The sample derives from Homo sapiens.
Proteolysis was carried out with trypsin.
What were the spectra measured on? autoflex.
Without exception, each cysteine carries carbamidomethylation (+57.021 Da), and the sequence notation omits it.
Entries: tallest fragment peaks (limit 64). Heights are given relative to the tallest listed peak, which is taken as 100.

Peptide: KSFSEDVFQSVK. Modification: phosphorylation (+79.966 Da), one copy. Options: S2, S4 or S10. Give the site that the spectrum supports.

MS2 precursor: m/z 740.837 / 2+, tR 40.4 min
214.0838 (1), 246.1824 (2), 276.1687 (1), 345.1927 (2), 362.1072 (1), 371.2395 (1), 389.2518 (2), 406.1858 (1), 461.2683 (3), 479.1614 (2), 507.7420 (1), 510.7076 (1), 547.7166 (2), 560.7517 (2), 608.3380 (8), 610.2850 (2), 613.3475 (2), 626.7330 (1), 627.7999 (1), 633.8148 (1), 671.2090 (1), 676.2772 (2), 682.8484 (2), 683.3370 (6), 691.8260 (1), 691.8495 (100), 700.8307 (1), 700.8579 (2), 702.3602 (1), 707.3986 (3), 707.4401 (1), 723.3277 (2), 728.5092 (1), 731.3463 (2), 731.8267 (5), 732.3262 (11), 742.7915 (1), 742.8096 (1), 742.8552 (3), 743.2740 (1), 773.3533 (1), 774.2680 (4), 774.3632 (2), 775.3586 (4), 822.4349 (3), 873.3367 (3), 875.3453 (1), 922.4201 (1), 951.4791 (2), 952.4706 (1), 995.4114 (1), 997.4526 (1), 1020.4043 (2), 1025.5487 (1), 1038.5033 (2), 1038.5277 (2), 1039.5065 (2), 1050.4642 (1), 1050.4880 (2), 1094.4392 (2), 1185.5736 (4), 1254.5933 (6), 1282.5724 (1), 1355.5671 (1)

y9 at 1038.5033 and y10 at 1185.5736 can be explained by S2 but not by S4. y5 at 608.3380, b6 at 774.2680 and y10 at 1185.5736: consistent with S2, not with S10. The site is S2, that is, KS[Phospho]FSEDVFQSVK.

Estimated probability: 99%
Labelled peaks: y2 (246.1824); y4 (461.2683); y5 (608.3380); y6 (707.3986); y7 (822.4349); y8 (951.4791); y9 (1038.5033); y10 (1185.5736); b6 (774.2680); b7 (873.3367); b8 (1020.4043); b8++ (510.7076); y11-H3PO4 (1254.5933); y11-H3PO4++ (627.7999); b3-H3PO4 (345.1927); b7-H3PO4 (775.3586); b8-H3PO4 (922.4201); b9-H3PO4 (1050.4880); precursor-H3PO4++ (691.8495); precursor-H2O++ (731.8267); precursor-NH3++ (732.3262)